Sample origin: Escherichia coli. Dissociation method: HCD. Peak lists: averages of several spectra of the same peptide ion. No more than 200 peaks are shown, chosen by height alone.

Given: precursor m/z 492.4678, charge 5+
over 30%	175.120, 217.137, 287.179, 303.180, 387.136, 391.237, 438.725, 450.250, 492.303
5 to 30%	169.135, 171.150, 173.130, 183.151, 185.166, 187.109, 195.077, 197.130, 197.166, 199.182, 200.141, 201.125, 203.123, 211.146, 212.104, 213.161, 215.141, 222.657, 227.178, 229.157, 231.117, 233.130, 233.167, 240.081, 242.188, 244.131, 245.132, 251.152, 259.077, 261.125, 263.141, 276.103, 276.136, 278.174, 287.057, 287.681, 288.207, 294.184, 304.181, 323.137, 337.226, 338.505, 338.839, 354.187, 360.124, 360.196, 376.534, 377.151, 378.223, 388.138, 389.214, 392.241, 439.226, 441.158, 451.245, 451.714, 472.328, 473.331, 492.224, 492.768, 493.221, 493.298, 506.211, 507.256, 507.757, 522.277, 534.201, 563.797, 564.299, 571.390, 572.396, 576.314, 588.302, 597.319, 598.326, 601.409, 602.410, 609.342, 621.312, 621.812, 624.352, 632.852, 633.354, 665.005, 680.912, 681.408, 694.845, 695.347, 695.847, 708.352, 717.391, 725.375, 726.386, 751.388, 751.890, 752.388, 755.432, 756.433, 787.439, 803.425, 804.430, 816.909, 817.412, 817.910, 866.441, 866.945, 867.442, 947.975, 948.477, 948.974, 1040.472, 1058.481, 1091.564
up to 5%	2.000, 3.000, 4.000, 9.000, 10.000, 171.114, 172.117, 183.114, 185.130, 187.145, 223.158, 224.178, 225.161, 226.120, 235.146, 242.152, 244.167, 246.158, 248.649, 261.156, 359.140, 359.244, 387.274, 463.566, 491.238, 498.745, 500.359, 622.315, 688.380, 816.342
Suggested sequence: KLPKPYVMLFDLHGMDERLR
Confidence: 99%
PTMs: none; Formula: C112H180N30O28S2; Matched intensity: 34%; Cleavages seen: 15 of 19; Species: Escherichia coli; Stretches of unproven order: K1-L2, P3-P5, G14-M15
Fragment annotation: 175.12 [y1] | 288.21 [y2] | 222.66 [y3²⁺] | 287.18 [y4²⁺] | 688.38 [y5] | 438.73 [y7²⁺] | 507.26 [y8²⁺] | 338.51 [y8³⁺] | 563.80 [y9²⁺] | 621.31 [y10²⁺] | 694.85 [y11²⁺] | 463.57 [y11³⁺] | 751.39 [y12²⁺] | 816.91 [y13²⁺] | 866.44 [y14²⁺] | 947.98 [y15²⁺] | 242.19 [b2] | 278.17 [y4-H2O²⁺] | 498.75 [y8-NH3²⁺] | 224.18 [b2-H2O] | 225.16 [b2-NH3] | 360.20 [internal PYV] | 441.16 [internal HGMD] | 491.24 [internal PYVM] | 287.68 [y4²⁺+i] | 338.84 [y8³⁺+i] | 439.23 [y7²⁺+i] | 507.76 [y8²⁺+i] | 564.30 [y9²⁺+i] | 621.81 [y10²⁺+i] | 622.32 [y10²⁺+2i] | 695.35 [y11²⁺+i] | 695.85 [y11²⁺+2i] | 751.89 [y12²⁺+i] | 752.39 [y12²⁺+2i] | 817.41 [y13²⁺+i] | 817.91 [y13²⁺+2i] | 866.95 [y14²⁺+i] | 867.44 [y14²⁺+2i] | 948.48 [y15²⁺+i] | 948.97 [y15²⁺+2i]